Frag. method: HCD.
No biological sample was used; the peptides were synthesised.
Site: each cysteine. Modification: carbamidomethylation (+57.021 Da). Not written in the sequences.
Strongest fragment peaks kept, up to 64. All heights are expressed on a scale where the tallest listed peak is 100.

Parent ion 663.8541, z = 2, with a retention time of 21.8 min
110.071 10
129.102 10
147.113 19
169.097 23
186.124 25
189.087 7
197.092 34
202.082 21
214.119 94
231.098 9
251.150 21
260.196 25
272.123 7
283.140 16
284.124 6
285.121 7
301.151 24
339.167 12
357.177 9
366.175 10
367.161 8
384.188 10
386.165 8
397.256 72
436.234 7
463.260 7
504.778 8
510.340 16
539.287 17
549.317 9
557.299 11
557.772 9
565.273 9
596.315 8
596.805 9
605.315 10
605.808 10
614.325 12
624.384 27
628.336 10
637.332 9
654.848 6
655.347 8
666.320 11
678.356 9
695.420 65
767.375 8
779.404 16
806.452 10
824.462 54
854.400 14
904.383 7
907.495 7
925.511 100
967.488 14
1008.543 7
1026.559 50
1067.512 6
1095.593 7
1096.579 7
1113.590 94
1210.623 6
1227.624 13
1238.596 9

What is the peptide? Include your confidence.
VNSTTEANIHLK
Confidence: almost certain
Next best: nothing close

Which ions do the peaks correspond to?
- 147.113: y1
- 260.196: y2
- 397.256: y3
- 510.340: y4
- 624.384: y5
- 695.420: y6
- 824.462: y7
- 925.511: y8
- 463.260: y8^2
- 1026.559: y9
- 1113.590: y10
- 557.299: y10^2
- 1227.624: y11
- 614.325: y11^2
- 214.119: b2
- 301.151: b3
- 1067.512: b10
- 129.102: y1-H2O
- 806.452: y7-H2O
- 907.495: y8-H2O
- 1008.543: y9-H2O
- 504.778: y9-H2O^2
- 605.315: y11-H2O^2
- 605.808: y11-NH3^2
- 197.092: b2-NH3
- 283.140: b3-H2O
- 284.124: b3-NH3
- 384.188: b4-H2O
- 186.124: a2
- 654.848: parent-H2O^2
- 655.347: parent-NH3^2
- 189.087: internal ST
- 202.082: internal NS
- 231.098: internal TE
- 251.150: internal IH
- 436.234: internal ANIH
- 110.071: immonium H